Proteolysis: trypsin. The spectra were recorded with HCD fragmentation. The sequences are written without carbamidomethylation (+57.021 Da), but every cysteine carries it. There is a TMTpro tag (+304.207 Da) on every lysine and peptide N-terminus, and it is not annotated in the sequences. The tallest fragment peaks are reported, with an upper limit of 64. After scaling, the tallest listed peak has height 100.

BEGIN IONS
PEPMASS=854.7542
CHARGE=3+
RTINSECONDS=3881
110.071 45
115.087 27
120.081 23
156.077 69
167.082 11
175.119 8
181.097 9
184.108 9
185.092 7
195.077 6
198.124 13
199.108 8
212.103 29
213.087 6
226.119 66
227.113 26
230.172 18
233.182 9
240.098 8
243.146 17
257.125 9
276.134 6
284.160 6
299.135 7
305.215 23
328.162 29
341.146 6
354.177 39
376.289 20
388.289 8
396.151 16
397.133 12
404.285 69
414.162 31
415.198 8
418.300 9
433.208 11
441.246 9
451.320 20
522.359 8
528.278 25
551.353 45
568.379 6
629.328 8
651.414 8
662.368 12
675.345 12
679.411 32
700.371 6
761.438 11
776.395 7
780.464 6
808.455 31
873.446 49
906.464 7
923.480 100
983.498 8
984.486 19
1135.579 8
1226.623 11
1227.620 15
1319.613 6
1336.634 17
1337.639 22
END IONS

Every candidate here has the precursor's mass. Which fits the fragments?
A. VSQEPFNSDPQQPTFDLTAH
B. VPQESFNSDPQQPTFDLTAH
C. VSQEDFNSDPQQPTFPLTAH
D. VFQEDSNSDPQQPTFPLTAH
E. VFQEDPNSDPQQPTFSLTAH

Choice E, VFQEDPNSDPQQPTFSLTAH. The b and y ion matches total 5 for A, 5 for B, 5 for C, 9 for D and 15 for E.

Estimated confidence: 0.99
Peak labels: imm. H = 110.071; imm. F = 120.081; y1 = 156.077; PT-H2O internal = 181.097; PN-CO internal = 184.108; DP-CO internal = 185.092; PQ-CO internal = 198.124; PT internal = 199.108; PN internal = 212.103; DP internal = 213.087; PQ internal = 226.119; y2 = 227.113; QQ internal = 257.125; FQ internal = 276.134; PNS internal = 299.135; whole tag = 305.215; y3 = 328.162; DPQ internal = 341.146; PQQ internal = 354.177; a1 = 376.289; b1 = 404.285; DPNS internal = 414.162; PTFS internal = 433.208; y4 = 441.246; y5 = 528.278; b2 = 551.353; a3 = 651.414; y6 = 675.345; b3 = 679.411; y7 = 776.395; a4 = 780.464; b4 = 808.455; y8 = 873.446; b5 = 923.480; y9-H2O = 983.498; y9-NH3 = 984.486; y11 = 1226.623; y11 isotope = 1227.620; b9-NH3 = 1319.613; b9 = 1336.634; b9 isotope = 1337.639